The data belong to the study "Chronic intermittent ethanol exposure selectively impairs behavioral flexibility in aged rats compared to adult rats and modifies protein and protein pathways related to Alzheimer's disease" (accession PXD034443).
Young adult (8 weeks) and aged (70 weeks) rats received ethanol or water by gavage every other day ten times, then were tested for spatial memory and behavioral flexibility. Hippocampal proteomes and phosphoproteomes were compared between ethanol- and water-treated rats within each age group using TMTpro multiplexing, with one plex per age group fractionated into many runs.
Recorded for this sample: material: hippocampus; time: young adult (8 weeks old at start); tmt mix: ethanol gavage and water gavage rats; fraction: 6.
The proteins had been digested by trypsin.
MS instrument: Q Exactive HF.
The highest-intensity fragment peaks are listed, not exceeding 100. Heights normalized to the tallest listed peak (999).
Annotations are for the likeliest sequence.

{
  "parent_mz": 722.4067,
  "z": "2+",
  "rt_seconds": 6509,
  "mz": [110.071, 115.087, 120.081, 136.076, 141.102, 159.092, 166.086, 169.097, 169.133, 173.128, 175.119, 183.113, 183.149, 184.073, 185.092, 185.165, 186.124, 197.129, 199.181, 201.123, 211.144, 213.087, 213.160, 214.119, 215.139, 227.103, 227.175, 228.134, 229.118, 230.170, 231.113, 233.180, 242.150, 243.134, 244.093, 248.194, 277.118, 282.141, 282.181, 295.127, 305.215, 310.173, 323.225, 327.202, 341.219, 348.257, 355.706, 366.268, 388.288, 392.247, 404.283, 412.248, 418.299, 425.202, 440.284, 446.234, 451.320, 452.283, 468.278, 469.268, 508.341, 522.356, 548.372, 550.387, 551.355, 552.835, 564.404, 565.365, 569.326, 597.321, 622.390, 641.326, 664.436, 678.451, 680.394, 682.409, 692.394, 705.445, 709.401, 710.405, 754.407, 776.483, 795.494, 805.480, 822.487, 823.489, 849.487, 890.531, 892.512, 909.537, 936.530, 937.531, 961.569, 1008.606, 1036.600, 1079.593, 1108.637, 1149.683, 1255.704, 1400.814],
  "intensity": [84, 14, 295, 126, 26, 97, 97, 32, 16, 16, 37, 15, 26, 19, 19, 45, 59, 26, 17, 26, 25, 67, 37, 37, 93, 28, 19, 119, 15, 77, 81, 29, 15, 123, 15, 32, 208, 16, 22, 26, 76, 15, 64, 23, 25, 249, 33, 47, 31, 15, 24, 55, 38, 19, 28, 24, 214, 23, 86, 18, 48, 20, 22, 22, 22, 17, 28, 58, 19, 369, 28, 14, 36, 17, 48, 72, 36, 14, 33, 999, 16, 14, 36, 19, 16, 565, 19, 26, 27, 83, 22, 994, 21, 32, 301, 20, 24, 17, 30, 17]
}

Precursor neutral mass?
First m/z − 1.00728, then × 2: 1442.799 Da.

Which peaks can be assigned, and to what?
y1 +F	166.09
y2 +E	295.13
b1 +(+304.21)-Y	468.28
b2 +E	597.32
b3 +L	710.41
b4 +L	823.49
b5 +N	937.53
b6 +V	1036.60
b7 +L	1149.68
y2-H2O	277.12
b3-H2O	692.39
b4-H2O	805.48
a1	440.28
a2	569.33
a3	682.41
a4	795.49
a5	909.54
a6	1008.61
int VL-CO	185.17
int NV-CO	186.12
int LL-CO	199.18
int VL	213.16
int NV	214.12
int EL-CO	215.14
int LL	227.18
int LN	228.13
int EL	243.13
int LNV	327.20
int LLN	341.22
imm F	120.08
imm Y	136.08
tag ion	305.22

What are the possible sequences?
(+304.21)-YELLNVLEF
How sure: near certain, 99%
Not ruled out: none found

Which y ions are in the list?
y1 and y2.

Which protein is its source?
Phospholipid-transporting ATPase (Atp8a1, A6JDA0), residues 526 to 534.

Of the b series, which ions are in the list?
b1, b2, b3, b4, b5, b6 and b7.